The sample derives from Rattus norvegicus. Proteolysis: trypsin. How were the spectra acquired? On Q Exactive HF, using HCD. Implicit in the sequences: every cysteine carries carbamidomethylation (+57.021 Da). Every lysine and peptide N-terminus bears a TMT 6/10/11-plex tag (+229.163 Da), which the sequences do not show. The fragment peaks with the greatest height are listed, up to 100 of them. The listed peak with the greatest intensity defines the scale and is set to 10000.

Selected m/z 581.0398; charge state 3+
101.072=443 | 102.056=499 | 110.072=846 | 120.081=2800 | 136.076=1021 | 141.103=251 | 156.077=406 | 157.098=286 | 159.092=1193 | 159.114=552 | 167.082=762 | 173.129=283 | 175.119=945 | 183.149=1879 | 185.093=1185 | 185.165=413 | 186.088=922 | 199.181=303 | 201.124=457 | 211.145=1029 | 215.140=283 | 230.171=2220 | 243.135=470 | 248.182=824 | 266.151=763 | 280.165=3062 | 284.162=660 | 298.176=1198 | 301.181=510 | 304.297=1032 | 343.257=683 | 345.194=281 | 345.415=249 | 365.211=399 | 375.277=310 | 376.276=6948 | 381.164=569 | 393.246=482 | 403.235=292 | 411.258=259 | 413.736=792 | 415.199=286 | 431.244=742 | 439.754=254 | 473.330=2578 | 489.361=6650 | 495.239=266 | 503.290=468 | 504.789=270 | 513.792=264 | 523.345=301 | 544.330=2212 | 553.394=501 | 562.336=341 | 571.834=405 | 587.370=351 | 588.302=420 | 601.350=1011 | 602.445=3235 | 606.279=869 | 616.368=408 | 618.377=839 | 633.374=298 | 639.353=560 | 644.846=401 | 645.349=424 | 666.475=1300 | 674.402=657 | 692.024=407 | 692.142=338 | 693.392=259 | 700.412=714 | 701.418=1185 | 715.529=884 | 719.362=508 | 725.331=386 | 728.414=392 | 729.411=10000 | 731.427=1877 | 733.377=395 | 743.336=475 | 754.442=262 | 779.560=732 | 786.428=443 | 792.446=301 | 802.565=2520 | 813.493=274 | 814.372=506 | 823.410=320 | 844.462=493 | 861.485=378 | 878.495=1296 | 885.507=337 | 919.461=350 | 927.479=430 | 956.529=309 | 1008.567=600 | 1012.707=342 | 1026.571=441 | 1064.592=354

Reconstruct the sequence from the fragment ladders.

The 3+ precursor at m/z 581.0398 corresponds to a neutral mass of 1740.098 Da.

y series, read from the C-terminus, beginning at water plus a proton (19.018):
y1 376.276: +357.258 = K(+229.16)
y2 489.361: +113.085 = L/I
y3 602.445: +113.084 = L/I
y4 715.529: +113.084 = L/I
y5 802.565: +87.036 = S
y7 1012.707: +210.142 = a mass that would fit L/I + P
From the end of the y ladder to the whole peptide (MH+): 728.40 = a stretch of undetermined residues

Stepping through the b ions from the N-terminus, beginning from a proton (1.007):
b(n) 431.244: +430.237 = a mass that would fit N + S, after taking off the terminal +229.16
b(n) 544.330: +113.086 = L/I
b(n) 601.350: +57.020 = G
b(n) 729.411: +128.061 = Q
b(n) 1026.571: +297.160 = a stretch of undetermined residues

So far the sequence reads {430.237}LGQ{210.142}SLLLK, with masses in place of the unread parts. Each L may be isoleucine.

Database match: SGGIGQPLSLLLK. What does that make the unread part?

430.237 = [+229.1629]-SGG (calculated 430.238)
210.142 = PL (calculated 210.137)
The whole peptide comes to 1740.092 Da, against 1740.098 measured.

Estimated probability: 0.99
Fragment matches:
ion	m/z
y1+	376.28
y2+	489.36
y3+	602.45
y4+	715.53
y5+	802.57
y7+	1012.71
b3+	431.24
b4+	544.33
b5+	601.35
b6+	729.41
b9+	1026.57
b9-H2O+	1008.57
a6+	701.42
PLS-H2O internal	280.17
PLS internal	298.18
PLSL internal	411.26
immonium Q	101.07
tag ion	230.17